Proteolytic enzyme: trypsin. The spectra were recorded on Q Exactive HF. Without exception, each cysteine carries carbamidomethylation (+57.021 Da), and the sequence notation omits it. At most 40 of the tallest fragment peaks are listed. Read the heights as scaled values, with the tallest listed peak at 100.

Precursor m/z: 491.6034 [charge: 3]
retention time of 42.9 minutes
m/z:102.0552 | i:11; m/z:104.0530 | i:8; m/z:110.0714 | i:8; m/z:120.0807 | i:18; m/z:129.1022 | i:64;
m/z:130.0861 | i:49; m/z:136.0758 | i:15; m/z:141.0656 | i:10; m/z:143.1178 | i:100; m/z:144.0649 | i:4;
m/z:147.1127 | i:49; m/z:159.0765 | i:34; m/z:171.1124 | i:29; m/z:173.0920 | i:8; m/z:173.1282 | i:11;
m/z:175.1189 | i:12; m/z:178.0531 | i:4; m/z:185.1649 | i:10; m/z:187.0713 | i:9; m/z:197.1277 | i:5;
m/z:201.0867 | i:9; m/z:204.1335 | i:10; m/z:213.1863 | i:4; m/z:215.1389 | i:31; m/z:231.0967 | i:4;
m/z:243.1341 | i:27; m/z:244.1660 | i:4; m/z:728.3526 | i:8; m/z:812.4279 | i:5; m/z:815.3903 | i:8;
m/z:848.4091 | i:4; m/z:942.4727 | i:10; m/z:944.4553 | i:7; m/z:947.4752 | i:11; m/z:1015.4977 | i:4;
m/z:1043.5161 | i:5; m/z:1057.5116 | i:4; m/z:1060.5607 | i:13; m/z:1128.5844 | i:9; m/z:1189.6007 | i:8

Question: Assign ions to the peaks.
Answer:
102.0552  imm(E)
129.1022  y1-H2O
130.0861  y1-NH3
143.1178  a2
147.1127  y1
171.1124  b2
215.1389  internal IE-CO
243.1341  internal IE
848.4091  y7
947.4752  y8
1060.5607  y9
1189.6007  y10

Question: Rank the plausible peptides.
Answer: AVIELVDRDESVK
ID confidence: very strong, 99%
Competing matches: n/a

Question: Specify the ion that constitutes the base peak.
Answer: The peak at m/z 143.1178 is a2: the first 2 residues (AV), charge 1+, minus CO.

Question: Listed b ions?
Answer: b2.

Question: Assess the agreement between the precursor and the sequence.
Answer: That is an error of +0.1 ppm, since the calculated m/z is 491.6034.

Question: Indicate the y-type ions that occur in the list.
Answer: y1, y7, y8, y9 and y10.